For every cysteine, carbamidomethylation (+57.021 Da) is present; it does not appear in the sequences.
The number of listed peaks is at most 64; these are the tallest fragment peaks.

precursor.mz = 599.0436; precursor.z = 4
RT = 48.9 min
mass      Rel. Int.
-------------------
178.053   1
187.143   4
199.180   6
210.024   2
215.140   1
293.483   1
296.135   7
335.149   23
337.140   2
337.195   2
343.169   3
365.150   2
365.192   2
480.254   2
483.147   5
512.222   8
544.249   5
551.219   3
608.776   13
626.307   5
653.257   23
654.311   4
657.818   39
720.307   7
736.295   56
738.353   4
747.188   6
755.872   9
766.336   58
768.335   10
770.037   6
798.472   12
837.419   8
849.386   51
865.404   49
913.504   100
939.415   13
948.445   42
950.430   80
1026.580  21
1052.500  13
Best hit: GLDDHDLVTLVGAHTIGQTDCR
Conf.: probable, 90%
Mods: only the fixed ones
Formula: C99H161N31O36S
Theoretical neutral mass: 2392.1441 Da
Error: +0.5 ppm
Explained intensity: 64%
Bonds covered: 10 of 21
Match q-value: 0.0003
Neutral mass: 2392.145 Da
Peak identities: 187.143 -> internal TL-CO, 215.140 -> internal TL, 335.149 -> y2, 365.192 -> internal VGAH, 483.147 -> internal DDHD, 544.249 -> y9++, 551.219 -> y4, 653.257 -> b6, 657.818 -> y12++, 736.295 -> y6, 755.872 -> y14-H2O++, 766.336 -> b7, 849.386 -> y7, 865.404 -> b8, 948.445 -> b9-H2O, 950.430 -> y8

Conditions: Proteins were subjected to digestion with trypsin. For these measurements the instrument was Q Exactive.